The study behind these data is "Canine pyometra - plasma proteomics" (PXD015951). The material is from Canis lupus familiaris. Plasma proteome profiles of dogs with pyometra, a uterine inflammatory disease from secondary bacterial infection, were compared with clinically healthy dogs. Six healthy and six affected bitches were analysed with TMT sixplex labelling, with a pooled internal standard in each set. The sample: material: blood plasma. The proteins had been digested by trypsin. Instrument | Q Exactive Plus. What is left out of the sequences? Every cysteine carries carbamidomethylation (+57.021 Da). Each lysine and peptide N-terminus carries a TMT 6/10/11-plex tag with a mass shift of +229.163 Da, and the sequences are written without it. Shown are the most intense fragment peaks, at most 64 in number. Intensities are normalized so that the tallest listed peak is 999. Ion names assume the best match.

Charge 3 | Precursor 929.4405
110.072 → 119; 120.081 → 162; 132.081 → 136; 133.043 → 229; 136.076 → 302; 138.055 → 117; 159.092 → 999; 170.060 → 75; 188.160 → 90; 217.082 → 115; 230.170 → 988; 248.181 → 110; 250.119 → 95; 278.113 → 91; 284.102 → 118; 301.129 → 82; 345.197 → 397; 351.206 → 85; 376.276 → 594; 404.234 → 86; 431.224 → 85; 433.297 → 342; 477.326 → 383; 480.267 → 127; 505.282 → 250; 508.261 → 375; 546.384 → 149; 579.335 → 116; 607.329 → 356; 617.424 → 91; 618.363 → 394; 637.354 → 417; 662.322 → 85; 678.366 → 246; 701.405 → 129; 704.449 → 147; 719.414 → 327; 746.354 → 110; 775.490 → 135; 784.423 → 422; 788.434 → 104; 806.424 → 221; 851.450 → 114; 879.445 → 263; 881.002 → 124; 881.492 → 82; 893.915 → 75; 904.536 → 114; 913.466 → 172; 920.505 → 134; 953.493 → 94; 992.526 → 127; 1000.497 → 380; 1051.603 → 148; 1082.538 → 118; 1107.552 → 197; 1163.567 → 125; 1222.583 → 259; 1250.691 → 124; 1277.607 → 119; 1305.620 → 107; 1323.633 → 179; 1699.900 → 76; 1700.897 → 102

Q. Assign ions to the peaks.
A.
376.276	y1 +K
477.326	y2 +T
637.354	y3 +C
784.423	y4 +F
913.466	y5 +E
1000.497	y6 +S
1163.567	y7 +Y
1277.607	y8 +N
404.234	b2 +SS
505.282	b3 +T
618.363	b4 +L
719.414	b5 +T
879.445	b6 +C
992.526	b7 +L
1107.552	b8 +D
1222.583	b9 +D
1323.633	b10 +T
701.405	b5-H2O
1305.620	b10-H2O
851.450	a6
217.082	internal DT
250.119	internal NY-CO
278.113	internal NY
301.129	internal WN
120.081	immonium F
133.043	immonium C(cam)
136.076	immonium Y
159.092	immonium W
230.170	whole tag

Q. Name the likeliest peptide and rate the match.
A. {"SSTLTCLDDTWNYSEFCTK": "near certain, 99%"}
Apparently also in the isolation window: DYVAQFEASALGK, 2+, precursor 929.02. Ions: y2 433.297, b2 508.261, y3 546.384, b3 607.329, b4 678.366, y5 704.449, y6 775.490, b5 806.424, y7 904.536, b6 953.493, y8 1051.603, b7 1082.538, y10 1250.691